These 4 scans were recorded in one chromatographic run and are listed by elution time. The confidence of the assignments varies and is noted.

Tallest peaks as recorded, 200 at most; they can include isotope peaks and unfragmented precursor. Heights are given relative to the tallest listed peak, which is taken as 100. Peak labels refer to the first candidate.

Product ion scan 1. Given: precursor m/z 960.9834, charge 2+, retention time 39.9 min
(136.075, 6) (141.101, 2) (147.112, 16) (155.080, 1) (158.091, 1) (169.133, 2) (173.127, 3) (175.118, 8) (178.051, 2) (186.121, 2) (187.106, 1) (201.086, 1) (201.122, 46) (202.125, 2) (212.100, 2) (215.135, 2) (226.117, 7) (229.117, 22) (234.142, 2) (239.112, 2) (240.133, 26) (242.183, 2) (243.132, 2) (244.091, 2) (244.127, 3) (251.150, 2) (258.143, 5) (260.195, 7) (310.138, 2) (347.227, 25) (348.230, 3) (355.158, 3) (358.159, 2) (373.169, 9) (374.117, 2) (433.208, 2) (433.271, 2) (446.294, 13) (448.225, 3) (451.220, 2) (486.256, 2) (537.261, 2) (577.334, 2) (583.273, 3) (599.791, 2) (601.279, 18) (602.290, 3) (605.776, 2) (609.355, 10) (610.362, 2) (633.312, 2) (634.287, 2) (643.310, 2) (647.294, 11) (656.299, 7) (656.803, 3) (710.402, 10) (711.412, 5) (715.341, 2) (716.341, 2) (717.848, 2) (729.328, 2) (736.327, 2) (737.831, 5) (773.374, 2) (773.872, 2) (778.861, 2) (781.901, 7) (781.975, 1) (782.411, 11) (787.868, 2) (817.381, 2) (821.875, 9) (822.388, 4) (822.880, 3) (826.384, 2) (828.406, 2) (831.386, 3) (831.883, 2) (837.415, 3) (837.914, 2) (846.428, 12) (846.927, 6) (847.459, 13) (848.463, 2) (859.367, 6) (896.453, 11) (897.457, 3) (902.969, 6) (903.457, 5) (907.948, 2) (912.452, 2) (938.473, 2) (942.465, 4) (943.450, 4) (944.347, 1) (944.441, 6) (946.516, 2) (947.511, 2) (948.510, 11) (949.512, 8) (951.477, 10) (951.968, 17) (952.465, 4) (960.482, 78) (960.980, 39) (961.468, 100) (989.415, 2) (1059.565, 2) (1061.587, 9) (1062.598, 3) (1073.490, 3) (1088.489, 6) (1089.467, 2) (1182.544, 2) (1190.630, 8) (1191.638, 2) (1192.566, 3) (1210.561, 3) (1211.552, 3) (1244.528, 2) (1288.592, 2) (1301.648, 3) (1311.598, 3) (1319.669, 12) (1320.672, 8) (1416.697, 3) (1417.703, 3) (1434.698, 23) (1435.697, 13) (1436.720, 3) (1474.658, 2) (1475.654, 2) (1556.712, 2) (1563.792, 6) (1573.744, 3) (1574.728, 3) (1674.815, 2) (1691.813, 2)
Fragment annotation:
  136.075 immonium Y
  147.112 y(1)
  187.106 VS internal
  201.122 a(2)
  202.125 a(2) 13C
  215.135 LT internal
  229.117 b(2)
  239.112 TH internal
  240.133 EK-H2O internal
  242.183 y(2)-H2O
  243.132 IE internal
  244.127 KD internal
  258.143 EK internal
  260.195 y(2)
  347.227 y(3)
  348.230 y(3) 13C
  355.158 EKD-H2O internal
  358.159 b(3)
  373.169 EKD internal
  374.117 DEE internal
  446.294 y(4)
  486.256 b(4)
  583.273 b(5)-H2O
  601.279 b(5)
  605.776 b(10)^2
  609.355 y(5)
  610.362 y(5) 13C
  647.294 b(11)-H2O^2
  656.299 b(11)^2
  656.803 b(11)^2 13C
  710.402 y(6)
  711.412 y(6) 13C
  717.848 y(12)^2
  729.328 b(12)-NH3^2
  737.831 b(12)^2
  778.861 b(13)-NH3^2
  781.901 y(13)^2
  821.875 b(14)-H2O^2
  837.415 y(14)-H2O^2
  837.914 y(14)-H2O^2 13C
  846.428 y(14)^2
  846.927 y(14)^2 13C
  847.459 y(7)
  848.463 y(7) 13C
  859.367 b(7)
  902.969 y(15)^2
  948.510 y(8)
  949.512 y(8) 13C
  951.477 p-H2O^2
  951.968 p-NH3^2
  952.465 p-NH3^2 13C
  960.482 p^2
  960.980 p^2 13C
  1061.587 y(9)
  1062.598 y(9) 13C
  1073.490 b(9)
  1190.630 y(10)
  1191.638 y(10) 13C
  1210.561 b(10)
  1301.648 y(11)-H2O
  1311.598 b(11)
  1319.669 y(11)
  1320.672 y(11) 13C
  1416.697 y(12)-H2O
  1417.703 y(12)-H2O 13C
  1434.698 y(12)
  1435.697 y(12) 13C
  1474.658 b(12)
  1475.654 b(12) 13C
  1556.712 b(13)-NH3
  1573.744 b(13)
  1674.815 y(14)-NH3
  1691.813 y(14)
Ranking: {"DIEKDEELTHTYVSLK picked at isotope +1": 0.99}
Explained intensity: 69%
Bond coverage: 15 of 15
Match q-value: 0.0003
Order taken from the database: none

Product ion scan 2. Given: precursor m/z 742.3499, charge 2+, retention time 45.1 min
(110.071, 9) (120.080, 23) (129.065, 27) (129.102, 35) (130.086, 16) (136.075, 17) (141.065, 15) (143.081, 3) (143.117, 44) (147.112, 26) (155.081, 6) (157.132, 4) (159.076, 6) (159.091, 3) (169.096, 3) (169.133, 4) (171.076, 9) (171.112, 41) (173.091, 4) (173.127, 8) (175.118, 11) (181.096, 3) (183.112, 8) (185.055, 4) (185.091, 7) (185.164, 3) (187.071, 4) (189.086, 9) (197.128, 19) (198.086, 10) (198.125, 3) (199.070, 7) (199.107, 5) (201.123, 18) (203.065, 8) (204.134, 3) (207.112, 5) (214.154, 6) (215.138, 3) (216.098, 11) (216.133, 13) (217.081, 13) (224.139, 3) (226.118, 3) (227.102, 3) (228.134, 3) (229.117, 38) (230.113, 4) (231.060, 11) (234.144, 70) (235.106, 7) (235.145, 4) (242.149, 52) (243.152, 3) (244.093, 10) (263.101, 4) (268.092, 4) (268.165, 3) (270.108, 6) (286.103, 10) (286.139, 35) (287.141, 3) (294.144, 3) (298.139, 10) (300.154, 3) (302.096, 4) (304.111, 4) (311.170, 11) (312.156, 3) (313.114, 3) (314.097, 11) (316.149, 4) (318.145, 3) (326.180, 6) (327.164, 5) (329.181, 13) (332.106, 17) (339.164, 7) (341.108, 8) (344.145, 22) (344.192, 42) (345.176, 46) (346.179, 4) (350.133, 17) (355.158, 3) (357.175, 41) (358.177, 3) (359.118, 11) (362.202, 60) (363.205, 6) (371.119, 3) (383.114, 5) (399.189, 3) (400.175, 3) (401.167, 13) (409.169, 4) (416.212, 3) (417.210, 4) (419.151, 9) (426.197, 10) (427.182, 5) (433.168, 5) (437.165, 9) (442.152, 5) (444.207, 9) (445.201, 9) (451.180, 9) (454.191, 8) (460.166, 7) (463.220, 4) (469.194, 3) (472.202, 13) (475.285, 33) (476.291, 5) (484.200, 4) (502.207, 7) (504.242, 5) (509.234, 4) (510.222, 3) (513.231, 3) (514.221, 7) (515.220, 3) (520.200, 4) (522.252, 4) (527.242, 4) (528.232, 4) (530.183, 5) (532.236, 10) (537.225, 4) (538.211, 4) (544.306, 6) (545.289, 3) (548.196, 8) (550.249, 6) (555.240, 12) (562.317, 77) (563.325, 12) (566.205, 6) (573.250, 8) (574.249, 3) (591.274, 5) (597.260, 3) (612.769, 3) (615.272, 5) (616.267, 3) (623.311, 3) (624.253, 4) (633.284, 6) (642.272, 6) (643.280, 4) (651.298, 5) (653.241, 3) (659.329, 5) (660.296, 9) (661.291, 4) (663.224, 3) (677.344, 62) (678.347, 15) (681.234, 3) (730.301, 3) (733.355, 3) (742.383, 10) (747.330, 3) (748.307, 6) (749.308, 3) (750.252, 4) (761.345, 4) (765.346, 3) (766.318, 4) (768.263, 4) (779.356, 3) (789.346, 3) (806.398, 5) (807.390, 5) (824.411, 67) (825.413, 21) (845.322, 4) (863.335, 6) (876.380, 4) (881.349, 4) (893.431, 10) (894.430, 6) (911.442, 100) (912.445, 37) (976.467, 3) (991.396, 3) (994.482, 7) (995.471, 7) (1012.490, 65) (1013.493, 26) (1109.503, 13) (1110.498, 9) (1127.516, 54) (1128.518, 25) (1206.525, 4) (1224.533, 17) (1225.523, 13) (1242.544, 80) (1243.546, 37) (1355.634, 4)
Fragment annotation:
  120.080 immonium F
  129.065 b(2)
  129.102 y(1)-H2O
  130.086 y(1)-NH3
  143.117 GL-CO internal
  147.112 y(1)
  171.076 TS-H2O internal
  171.112 GL internal
  173.127 SL-CO internal
  183.112 SL-H2O internal
  185.055 DS-H2O internal
  189.086 TS internal
  198.086 QS-H2O internal
  199.070 DT-H2O internal
  201.123 SL internal
  203.065 DS internal
  207.112 SF-CO internal
  214.154 a(3)
  216.098 QS internal
  216.133 y(2)-H2O
  217.081 DT internal
  224.139 b(3)-H2O
  229.117 LD internal
  231.060 DD internal
  234.144 y(2)
  235.106 SF internal
  235.145 y(2) 13C
  242.149 b(3)
  243.152 b(3) 13C
  263.101 FD internal
  286.103 DTS-H2O internal
  286.139 GLD internal
  287.141 GLD internal 13C
  298.139 DSL-H2O internal
  304.111 DTS internal
  314.097 DDT-H2O internal
  316.149 DSL internal
  329.181 a(4)
  332.106 DDT internal
  339.164 b(4)-H2O
  344.145 LDD internal
  344.192 y(3)-H2O
  345.176 y(3)-NH3
  346.179 y(3)-NH3 13C
  350.133 SFD internal
  357.175 b(4)
  358.177 b(4) 13C
  362.202 y(3)
  363.205 y(3) 13C
  401.167 GLDD internal
  416.212 SLQS internal
  437.165 SFDS internal
  444.207 a(5)
  451.180 DTSF internal
  454.191 b(5)-H2O
  463.220 FDSL internal
  472.202 b(5)
  475.285 y(4)
  476.291 y(4) 13C
  544.306 y(5)-H2O
  545.289 y(5)-NH3
  555.240 b(6)-H2O
  562.317 y(5)
  563.325 y(5) 13C
  573.250 b(6)
  574.249 b(6) 13C
  612.769 y(11)-H2O^2
  642.272 b(7)-H2O
  643.280 b(7)-H2O 13C
  659.329 y(6)-H2O
  677.344 y(6)
  678.347 y(6) 13C
  806.398 y(7)-H2O
  807.390 y(7)-NH3
  824.411 y(7)
  825.413 y(7) 13C
  893.431 y(8)-H2O
  894.430 y(8)-H2O 13C
  911.442 y(8)
  912.445 y(8) 13C
  991.396 b(10)-H2O
  994.482 y(9)-H2O
  995.471 y(9)-NH3
  1012.490 y(9)
  1013.493 y(9) 13C
  1109.503 y(10)-H2O
  1110.498 y(10)-H2O 13C
  1127.516 y(10)
  1128.518 y(10) 13C
  1224.533 y(11)-H2O
  1242.544 y(11)
  1243.546 y(11) 13C
  1355.634 y(12)
Ranking: {"AGLDDTSFDSLQSK": 0.99}
Explained intensity: 77%
Bond coverage: 12 of 13
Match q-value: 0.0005
Cleavage: one end was not made by the enzyme
Order taken from the database: A1-G2

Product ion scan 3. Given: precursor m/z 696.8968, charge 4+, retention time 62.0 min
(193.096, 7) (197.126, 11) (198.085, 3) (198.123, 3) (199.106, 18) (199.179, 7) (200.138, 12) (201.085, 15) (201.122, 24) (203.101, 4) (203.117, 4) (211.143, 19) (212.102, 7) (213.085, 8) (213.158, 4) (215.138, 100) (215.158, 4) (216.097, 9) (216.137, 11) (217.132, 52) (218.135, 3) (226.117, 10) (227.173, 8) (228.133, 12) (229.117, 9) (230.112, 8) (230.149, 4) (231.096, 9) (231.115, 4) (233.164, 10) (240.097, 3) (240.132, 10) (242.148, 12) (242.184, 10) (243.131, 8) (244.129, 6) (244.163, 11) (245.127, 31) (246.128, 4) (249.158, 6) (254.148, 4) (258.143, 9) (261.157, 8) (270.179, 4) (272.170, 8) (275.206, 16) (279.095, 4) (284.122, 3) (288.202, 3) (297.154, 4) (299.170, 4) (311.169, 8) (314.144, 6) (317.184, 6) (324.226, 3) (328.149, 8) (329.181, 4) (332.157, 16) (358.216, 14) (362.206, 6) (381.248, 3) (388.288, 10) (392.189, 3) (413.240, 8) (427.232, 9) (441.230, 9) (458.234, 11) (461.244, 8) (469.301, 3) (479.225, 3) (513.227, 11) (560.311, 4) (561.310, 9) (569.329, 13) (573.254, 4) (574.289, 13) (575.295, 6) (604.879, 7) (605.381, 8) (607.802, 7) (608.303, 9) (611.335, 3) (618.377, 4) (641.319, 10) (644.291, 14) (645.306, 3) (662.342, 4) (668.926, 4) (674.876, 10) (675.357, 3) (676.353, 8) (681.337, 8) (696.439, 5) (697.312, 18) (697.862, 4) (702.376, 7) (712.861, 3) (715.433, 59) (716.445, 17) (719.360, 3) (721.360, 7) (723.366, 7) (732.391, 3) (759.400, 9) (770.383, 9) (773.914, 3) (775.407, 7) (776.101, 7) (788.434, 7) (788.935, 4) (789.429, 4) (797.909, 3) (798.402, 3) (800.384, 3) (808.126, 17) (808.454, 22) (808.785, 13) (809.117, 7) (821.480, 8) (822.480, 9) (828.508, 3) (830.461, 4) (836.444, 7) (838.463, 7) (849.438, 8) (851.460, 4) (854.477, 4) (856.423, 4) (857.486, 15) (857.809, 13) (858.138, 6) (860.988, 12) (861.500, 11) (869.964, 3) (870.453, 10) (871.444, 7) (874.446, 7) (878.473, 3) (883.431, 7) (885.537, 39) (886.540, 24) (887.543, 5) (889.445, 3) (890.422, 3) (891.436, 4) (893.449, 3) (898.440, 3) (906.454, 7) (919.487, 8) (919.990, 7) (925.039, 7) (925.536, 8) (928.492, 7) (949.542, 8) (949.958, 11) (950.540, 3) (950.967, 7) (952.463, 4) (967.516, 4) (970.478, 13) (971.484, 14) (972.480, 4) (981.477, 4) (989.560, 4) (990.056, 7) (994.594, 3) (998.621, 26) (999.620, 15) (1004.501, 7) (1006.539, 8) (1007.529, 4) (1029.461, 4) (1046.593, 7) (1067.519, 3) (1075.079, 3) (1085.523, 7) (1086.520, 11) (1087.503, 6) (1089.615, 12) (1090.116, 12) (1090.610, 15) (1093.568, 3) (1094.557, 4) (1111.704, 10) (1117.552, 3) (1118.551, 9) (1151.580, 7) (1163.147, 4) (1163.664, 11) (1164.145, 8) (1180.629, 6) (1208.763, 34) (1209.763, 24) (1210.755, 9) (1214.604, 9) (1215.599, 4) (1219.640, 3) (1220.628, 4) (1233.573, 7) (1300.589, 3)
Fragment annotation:
  197.126 b(2)-H2O
  215.138 b(2)
  275.206 y(2)
  324.226 PLL internal
  328.149 PTE internal
  332.157 PFS internal
  358.216 y(6)^2
  362.206 b(3)
  381.248 PLLG internal
  388.288 y(3)
  441.230 LPTE internal
  479.225 FPFS internal
  569.329 PTELK internal
  604.879 y(11)^2
  605.381 y(11)^2 13C
  618.377 y(5)
  668.926 y(12)^2
  675.357 b(6)-H2O
  702.376 PFSIEK internal
  715.433 y(6)
  788.434 b(7)-H2O
  808.126 y(22)^3
  808.454 y(22)^3 13C
  808.785 y(22)^3 13C2
  809.117 y(22)^3 13C3
  828.508 y(7)
  860.988 y(16)^2
  885.537 y(8)
  886.540 y(8) 13C
  887.543 y(8) 13C2
  925.039 y(17)^2
  925.536 y(17)^2 13C
  989.560 y(18)^2
  990.056 y(18)^2 13C
  998.621 y(9)
  999.620 y(9) 13C
  1075.079 b(20)-NH3^2
  1089.615 y(20)^2
  1090.116 y(20)^2 13C
  1090.610 y(20)^2 13C2
  1111.704 y(10)
  1163.147 y(21)^2
  1208.763 y(11)
  1209.763 y(11) 13C
Ranking: {"TLFPFSIEKGPDDKPLLGLPTELKK picked at isotope +1": 0.90}
Explained intensity: 36%
Bond coverage: 17 of 24
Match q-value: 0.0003
Order taken from the database: T1-L2, S6-I7, G10-D13, T21-E22

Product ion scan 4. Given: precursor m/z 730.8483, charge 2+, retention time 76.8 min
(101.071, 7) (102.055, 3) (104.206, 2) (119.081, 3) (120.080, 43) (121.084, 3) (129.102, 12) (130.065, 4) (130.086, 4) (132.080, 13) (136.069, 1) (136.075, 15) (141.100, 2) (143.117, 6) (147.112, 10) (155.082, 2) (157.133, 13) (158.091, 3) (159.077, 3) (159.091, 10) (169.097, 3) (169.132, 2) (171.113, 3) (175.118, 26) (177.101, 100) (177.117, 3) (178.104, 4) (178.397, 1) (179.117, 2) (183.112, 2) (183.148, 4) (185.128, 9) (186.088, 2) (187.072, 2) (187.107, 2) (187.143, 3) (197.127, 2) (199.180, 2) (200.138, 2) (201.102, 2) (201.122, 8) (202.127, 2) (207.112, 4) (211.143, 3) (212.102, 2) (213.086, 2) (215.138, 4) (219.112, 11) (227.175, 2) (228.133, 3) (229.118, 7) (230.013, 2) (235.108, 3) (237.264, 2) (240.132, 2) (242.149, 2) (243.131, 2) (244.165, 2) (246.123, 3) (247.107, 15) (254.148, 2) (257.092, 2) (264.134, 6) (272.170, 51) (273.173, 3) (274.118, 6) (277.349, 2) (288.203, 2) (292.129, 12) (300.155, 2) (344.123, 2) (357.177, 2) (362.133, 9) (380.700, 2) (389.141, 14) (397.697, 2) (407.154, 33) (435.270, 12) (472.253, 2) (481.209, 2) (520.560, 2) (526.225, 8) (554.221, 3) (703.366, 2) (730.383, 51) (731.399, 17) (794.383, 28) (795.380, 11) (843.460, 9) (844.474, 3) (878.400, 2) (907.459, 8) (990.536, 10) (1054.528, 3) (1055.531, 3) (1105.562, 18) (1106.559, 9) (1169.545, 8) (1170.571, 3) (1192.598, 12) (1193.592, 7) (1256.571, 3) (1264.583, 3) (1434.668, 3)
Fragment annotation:
  120.080 immonium F
  121.084 immonium F 13C
  158.091 y(1)-NH3
  175.118 y(1)
  177.101 a(1)
  178.104 a(1) 13C
  183.148 LP-CO internal
  211.143 LP internal
  264.134 a(2)
  274.118 b(2)-H2O
  288.203 y(2)
  292.129 b(2)
  389.141 b(3)-H2O
  397.697 y(6)^2
  407.154 b(3)
  435.270 y(3)
  526.225 a(4)
  554.221 b(4)
  730.383 y(6)-CH4SO
  794.383 y(6)
  795.380 y(6) 13C
  907.459 y(7)
  990.536 y(8)-CH4SO
  1054.528 y(8)
  1055.531 y(8) 13C
  1105.562 y(9)-CH4SO
  1106.559 y(9)-CH4SO 13C
  1169.545 y(9)
  1192.598 y(10)-CH4SO
  1193.592 y(10)-CH4SO 13C
  1256.571 y(10)
Ranking: {"[Carbamidomethyl]-FSDFLPM[Oxidation]DFLR": 0.65, "something else": 0.35}

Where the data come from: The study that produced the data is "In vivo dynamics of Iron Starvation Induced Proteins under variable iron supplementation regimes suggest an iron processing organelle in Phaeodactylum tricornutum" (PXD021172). The analysed material came from Phaeodactylum tricornutum. Proteolysis was carried out with trypsin. The data come from Q Exactive Plus.